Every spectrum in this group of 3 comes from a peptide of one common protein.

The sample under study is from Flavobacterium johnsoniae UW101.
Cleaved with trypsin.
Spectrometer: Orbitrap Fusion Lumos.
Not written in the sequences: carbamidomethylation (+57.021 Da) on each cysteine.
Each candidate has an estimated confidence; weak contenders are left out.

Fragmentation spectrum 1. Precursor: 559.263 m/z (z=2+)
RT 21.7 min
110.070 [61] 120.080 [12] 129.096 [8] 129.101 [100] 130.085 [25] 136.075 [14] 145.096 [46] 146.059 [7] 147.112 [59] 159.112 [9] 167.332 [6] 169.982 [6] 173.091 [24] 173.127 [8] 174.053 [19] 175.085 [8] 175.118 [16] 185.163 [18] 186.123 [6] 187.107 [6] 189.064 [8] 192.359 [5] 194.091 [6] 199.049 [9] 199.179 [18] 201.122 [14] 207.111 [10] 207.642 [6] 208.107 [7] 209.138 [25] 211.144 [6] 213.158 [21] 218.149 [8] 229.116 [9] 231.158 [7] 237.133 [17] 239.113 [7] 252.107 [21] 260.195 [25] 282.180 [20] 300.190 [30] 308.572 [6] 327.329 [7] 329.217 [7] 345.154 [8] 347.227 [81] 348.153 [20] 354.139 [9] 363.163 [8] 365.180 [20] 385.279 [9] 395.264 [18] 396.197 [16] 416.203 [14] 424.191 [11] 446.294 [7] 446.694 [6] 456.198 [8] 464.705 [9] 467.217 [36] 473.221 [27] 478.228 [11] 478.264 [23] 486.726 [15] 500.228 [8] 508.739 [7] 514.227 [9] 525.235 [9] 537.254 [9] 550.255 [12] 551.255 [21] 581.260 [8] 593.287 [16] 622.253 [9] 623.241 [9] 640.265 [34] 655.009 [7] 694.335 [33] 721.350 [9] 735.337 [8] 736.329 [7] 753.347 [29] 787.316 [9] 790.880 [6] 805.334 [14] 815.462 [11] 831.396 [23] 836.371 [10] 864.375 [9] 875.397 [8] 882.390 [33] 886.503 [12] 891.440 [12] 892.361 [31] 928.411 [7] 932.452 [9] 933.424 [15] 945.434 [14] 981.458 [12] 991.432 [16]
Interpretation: TANHTDIW[Dioxidation]K
Certainty: probable, 90%
Peak assignments: [(110.070, "immonium H"), (129.101, "y1-H2O"), (130.085, "y1-NH3"), (145.096, "a2"), (147.112, "y1"), (173.091, "b2"), (348.153, "y2-NH3"), (354.139, "internal-HTD"), (365.180, "y2"), (396.197, "a4"), (416.203, "y6²⁺"), (424.191, "b4"), (464.705, "y7-NH3²⁺"), (473.221, "y7²⁺"), (478.264, "y3"), (500.228, "y8-NH3²⁺"), (508.739, "y8²⁺"), (525.235, "b5"), (550.255, "precursor-H2O²⁺"), (593.287, "y4"), (622.253, "b6-H2O"), (623.241, "b6-NH3"), (640.265, "b6"), (694.335, "y5"), (735.337, "b7-H2O"), (753.347, "b7"), (831.396, "y6"), (928.411, "y7-NH3"), (945.434, "y7")]

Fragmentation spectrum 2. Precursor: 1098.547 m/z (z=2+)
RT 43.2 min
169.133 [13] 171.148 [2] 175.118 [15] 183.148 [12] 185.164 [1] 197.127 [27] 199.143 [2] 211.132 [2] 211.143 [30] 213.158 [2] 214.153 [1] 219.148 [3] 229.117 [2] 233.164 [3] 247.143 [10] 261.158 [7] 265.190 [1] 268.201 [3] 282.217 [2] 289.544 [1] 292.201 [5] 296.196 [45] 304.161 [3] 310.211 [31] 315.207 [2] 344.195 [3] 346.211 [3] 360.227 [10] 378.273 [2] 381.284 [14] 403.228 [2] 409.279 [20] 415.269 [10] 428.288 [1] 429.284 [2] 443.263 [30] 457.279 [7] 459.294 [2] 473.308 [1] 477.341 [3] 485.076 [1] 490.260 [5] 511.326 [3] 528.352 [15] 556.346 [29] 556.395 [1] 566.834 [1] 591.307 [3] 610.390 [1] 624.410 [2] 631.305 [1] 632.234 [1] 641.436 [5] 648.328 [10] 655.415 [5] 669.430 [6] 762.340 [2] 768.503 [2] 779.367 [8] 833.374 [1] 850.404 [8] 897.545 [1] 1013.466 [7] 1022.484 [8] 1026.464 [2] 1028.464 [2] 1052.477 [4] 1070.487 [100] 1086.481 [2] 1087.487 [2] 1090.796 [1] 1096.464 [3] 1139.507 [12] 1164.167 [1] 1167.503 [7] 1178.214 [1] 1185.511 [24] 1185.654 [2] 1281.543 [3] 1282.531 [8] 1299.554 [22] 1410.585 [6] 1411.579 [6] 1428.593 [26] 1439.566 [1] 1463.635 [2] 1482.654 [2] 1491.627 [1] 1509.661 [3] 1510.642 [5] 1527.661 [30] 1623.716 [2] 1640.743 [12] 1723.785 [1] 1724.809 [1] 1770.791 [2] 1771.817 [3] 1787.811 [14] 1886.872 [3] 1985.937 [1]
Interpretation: LPVVFIVENN[Deamidated]GYAMGTSVER
Certainty: secure, 99%
Peak assignments: [(169.133, "internal-PV-CO"), (171.148, "internal-VV-CO"), (175.118, "y1"), (183.148, "a2"), (185.164, "internal-IV-CO"), (197.127, "internal-PV"), (199.143, "internal-VV"), (211.143, "b2"), (213.158, "internal-IV"), (219.148, "internal-VF-CO"), (229.117, "internal-VE"), (233.164, "internal-FI-CO"), (247.143, "internal-VF"), (261.158, "internal-FI"), (282.217, "a3"), (292.201, "b3-H2O"), (296.196, "internal-PVV"), (304.161, "y2"), (310.211, "b3"), (346.211, "internal-VVF"), (360.227, "internal-VFI"), (381.284, "a4"), (403.228, "y3"), (409.279, "b4"), (443.263, "internal-PVVF"), (459.294, "internal-VVFI"), (490.260, "y4"), (528.352, "a5"), (556.346, "b5"), (591.307, "y5"), (631.305, "y6-NH3"), (641.436, "a6"), (648.328, "y6"), (655.415, "internal-PVVFIV"), (669.430, "b6"), (762.340, "y7-NH3"), (768.503, "b7"), (779.367, "y7"), (833.374, "y8-NH3"), (850.404, "y8"), (897.545, "b8"), (1013.466, "y9"), (1052.477, "y10-H2O"), (1070.487, "y10"), (1167.503, "y11-H2O"), (1185.511, "y11"), (1281.543, "y12-H2O"), (1282.531, "y12-NH3"), (1299.554, "y12"), (1410.585, "y13-H2O"), (1411.579, "y13-NH3"), (1428.593, "y13"), (1509.661, "y14-H2O"), (1510.642, "y14-NH3"), (1527.661, "y14"), (1623.716, "y15-NH3"), (1640.743, "y15"), (1770.791, "y16-NH3"), (1787.811, "y16"), (1886.872, "y17"), (1985.937, "y18")]

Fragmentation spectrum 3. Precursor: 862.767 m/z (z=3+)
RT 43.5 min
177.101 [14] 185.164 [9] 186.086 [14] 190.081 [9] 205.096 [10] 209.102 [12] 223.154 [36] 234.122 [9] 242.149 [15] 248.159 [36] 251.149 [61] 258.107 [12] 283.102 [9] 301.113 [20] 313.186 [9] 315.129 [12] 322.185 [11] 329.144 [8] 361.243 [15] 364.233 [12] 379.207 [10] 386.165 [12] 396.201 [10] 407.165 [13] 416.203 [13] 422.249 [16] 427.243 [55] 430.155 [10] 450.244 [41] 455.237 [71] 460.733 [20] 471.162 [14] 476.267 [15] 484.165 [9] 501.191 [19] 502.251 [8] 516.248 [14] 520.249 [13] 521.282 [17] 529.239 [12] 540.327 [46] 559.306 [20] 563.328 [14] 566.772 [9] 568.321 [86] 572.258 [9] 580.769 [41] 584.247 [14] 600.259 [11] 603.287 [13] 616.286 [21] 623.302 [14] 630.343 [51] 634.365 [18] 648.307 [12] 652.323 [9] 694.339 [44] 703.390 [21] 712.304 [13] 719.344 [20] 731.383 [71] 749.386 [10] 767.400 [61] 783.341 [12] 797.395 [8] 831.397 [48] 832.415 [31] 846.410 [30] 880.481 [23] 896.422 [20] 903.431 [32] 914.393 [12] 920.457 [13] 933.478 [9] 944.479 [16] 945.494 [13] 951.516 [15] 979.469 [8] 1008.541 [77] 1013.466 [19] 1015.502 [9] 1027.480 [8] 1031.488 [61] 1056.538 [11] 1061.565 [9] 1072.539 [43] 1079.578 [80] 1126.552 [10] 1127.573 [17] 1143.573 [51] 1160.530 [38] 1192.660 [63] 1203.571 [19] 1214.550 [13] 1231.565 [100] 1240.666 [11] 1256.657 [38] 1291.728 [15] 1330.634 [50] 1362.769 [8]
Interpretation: GFLHLYN[Deamidated]GQEAVLAGALHAM[Oxidation]DLTK
Certainty: secure, 99%
Peak assignments: [(177.101, "a2"), (186.086, "internal-GQ"), (205.096, "b2"), (209.102, "internal-HA"), (223.154, "internal-LH-CO"), (242.149, "internal-LAG"), (248.159, "y2"), (251.149, "internal-LH"), (258.107, "internal-QE"), (301.113, "internal-N[Deamidated]GQ"), (313.186, "internal-LAGA"), (315.129, "internal-GQE"), (322.185, "internal-ALH"), (329.144, "internal-QEA"), (361.243, "y3"), (364.233, "internal-LHL"), (379.207, "internal-GALH"), (386.165, "internal-GQEA"), (416.203, "y7²⁺"), (427.243, "a4"), (430.155, "internal-N[Deamidated]GQE"), (455.237, "b4"), (471.162, "internal-HAM[Oxidation]D"), (476.267, "y4"), (516.248, "b9²⁺"), (529.239, "internal-HLYN[Deamidated]"), (540.327, "a5"), (559.306, "y5-CH4SO"), (568.321, "b5"), (572.258, "b10-NH3²⁺"), (580.769, "b10²⁺"), (616.286, "b11²⁺"), (623.302, "y5"), (630.343, "y6-CH4SO"), (694.339, "y6"), (703.390, "a6"), (731.383, "b6"), (767.400, "y7-CH4SO"), (831.397, "y7"), (846.410, "b7"), (880.481, "y8-CH4SO"), (903.431, "b8"), (944.479, "y8"), (951.516, "y9-CH4SO"), (1008.541, "y10-CH4SO"), (1031.488, "b9"), (1072.539, "y10"), (1079.578, "y11-CH4SO"), (1126.552, "y11-NH3"), (1143.573, "y11"), (1160.530, "b10"), (1192.660, "y12-CH4SO"), (1203.571, "a11"), (1214.550, "b11-NH3"), (1231.565, "b11"), (1256.657, "y12"), (1291.728, "y13-CH4SO"), (1330.634, "b12"), (1362.769, "y14-CH4SO")]

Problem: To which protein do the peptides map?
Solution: Pyruvate dehydrogenase E1 component subunit alpha (pdhA, A5FJN8).

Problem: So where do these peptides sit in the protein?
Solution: GFLHLYNGQEAVLAGALHAMDLTK (37-60), LPVVFIVENNGYAMGTSVER (167-186), TANHTDIWK (187-195).

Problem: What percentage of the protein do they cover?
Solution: 53 of 332 residues covered (16%).